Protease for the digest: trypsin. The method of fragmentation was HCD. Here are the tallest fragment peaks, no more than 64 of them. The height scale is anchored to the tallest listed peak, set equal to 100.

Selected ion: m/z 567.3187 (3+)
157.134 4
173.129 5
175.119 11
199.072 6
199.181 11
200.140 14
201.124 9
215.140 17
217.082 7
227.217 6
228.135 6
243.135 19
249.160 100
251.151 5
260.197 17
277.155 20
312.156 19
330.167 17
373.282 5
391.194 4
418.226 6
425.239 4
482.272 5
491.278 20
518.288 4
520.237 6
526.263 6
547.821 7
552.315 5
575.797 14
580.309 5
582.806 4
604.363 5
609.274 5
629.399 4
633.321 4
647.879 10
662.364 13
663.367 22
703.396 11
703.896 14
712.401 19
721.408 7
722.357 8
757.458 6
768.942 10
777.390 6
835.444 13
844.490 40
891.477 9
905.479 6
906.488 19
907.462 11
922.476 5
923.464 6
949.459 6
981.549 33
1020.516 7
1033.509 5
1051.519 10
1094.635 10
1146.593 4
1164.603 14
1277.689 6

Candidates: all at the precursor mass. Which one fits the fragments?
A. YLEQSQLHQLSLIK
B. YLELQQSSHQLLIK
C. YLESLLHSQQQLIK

C, which is YLESLLHSQQQLIK.

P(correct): 0.99
Peak annotations:
249.160  a2
844.490  y7
981.549  y8
491.278  y8^2+
277.155  b2
712.401  y12^2+
312.156  internal LES-H2O
243.135  internal LE
215.140  internal LE-CO
260.197  y2
330.167  internal LES
703.896  y12-H2O^2+ isotope
703.396  y12-H2O^2+
768.942  y13^2+
647.879  y11^2+
1094.635  y9
201.124  internal SL
547.821  y9^2+
217.082  internal ES
199.072  internal ES-H2O
757.458  y6
251.151  internal LH
482.272  y8-H2O^2+
373.282  y3
173.129  internal SL-CO
604.363  y10^2+
629.399  y5